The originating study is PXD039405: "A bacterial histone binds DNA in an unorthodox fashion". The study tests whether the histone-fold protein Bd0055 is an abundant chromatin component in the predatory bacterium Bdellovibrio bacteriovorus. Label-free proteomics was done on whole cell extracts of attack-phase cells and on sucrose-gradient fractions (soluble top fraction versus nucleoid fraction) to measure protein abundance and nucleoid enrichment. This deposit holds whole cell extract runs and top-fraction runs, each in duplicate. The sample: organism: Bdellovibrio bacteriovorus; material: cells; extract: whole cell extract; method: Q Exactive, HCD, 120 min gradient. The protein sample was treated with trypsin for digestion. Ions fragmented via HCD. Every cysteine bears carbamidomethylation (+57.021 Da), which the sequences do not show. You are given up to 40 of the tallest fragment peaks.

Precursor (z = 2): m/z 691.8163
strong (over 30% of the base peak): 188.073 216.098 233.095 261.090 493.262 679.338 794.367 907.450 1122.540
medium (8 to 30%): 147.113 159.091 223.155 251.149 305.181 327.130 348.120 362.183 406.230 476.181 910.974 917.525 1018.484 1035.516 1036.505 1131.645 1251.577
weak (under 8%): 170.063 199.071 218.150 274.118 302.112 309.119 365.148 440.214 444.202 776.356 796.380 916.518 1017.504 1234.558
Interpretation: MESQIDWSTSAK
Chance of being right: 99%
Other contenders: nothing close
Modified residues: none
Theoretical neutral mass: 1381.6184 Da
Precursor error: -0.2 ppm
Bonds covered: 11 of 11
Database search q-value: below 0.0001
Protein: Methionyl-tRNA formyltransferase (fmt, Q6MJL7)
Order not shown by the fragments: none
Ions assigned: 147.113 (y1), 218.150 (y2), 305.181 (y3), 406.230 (y4), 493.262 (y5), 679.338 (y6), 794.367 (y7), 907.450 (y8), 1035.516 (y9), 1122.540 (y10), 1251.577 (y11), 261.090 (b2), 348.120 (b3), 476.181 (b4), 776.356 (y7-18), 1017.504 (y9-18), 1018.484 (y9-17), 1234.558 (y11-17), 233.095 (a2), 216.098 (internal SQ), 274.118 (internal WS), 302.112 (internal DW), 159.091 (W immonium)